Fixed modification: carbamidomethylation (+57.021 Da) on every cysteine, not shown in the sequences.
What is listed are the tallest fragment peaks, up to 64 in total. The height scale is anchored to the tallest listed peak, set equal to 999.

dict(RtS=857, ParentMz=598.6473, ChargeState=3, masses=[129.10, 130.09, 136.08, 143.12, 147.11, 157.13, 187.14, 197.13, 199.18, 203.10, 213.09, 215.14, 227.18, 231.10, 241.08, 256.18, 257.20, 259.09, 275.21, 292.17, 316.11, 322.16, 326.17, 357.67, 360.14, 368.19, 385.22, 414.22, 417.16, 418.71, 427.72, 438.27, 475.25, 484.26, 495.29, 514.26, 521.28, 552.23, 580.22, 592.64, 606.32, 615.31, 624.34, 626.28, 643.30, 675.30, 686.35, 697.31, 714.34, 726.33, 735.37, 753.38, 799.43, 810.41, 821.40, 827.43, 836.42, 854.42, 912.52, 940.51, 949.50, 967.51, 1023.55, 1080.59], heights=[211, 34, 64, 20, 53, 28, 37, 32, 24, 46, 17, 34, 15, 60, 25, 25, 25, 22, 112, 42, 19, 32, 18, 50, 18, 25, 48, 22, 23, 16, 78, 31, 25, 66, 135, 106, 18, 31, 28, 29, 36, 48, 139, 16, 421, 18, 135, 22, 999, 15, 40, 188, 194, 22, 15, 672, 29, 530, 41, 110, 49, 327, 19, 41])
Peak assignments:
147.11,y1
275.21,y2
438.27,y3
495.29,y4
624.34,y5
753.38,y6
854.42,y7
427.72,y7++
967.51,y8
484.26,y8++
1080.59,y9
256.18,b2
385.22,b3
514.26,b4
643.30,b5
322.16,b5++
714.34,b6
357.67,b6++
827.43,b7
414.22,b7++
940.51,b8
521.28,b9++
129.10,y1-H2O
130.09,y1-NH3
257.20,y2-H2O
606.32,y5-H2O
735.37,y6-H2O
836.42,y7-H2O
418.71,y7-H2O++
949.50,y8-H2O
475.25,y8-H2O++
626.28,b5-NH3
697.31,b6-NH3
810.41,b7-NH3
1023.55,b9-H2O
615.31,a5
686.35,a6
799.43,a7
912.52,a8
592.64,prec-H2O+++
187.14,internal LT-CO
197.13,internal LT-H2O
199.18,internal IL-CO
203.10,internal TE-CO
213.09,internal TE-H2O
215.14,internal LT
227.18,internal IL
231.10,internal TE
241.08,internal EE-H2O
259.09,internal EE
292.17,internal YK
316.11,internal EEG
360.14,internal TEE
417.16,internal TEEG
136.08,imm(Y)
Candidate: RVEEEAILTEEGYKK
Chance of being right: 99%
PTMs: none
Precursor error: -0.3 ppm
Precursor neutral mass: 1792.920 Da
Order not fixed by the main ion series: R1-V2

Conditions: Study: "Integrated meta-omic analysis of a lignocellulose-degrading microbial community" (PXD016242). Sample conditions: organism: SEM1b microbial consortium (Ruminiclostridium thermocellum, Coprothermobacter proteolyticus, Methanothermobacter thermautotrophicus and others); material: cells from culture; medium: spruce cellulose medium; time: 13 h. Proteins were cut into peptides with trypsin. Fragmentation: HCD; instrument: Q Exactive.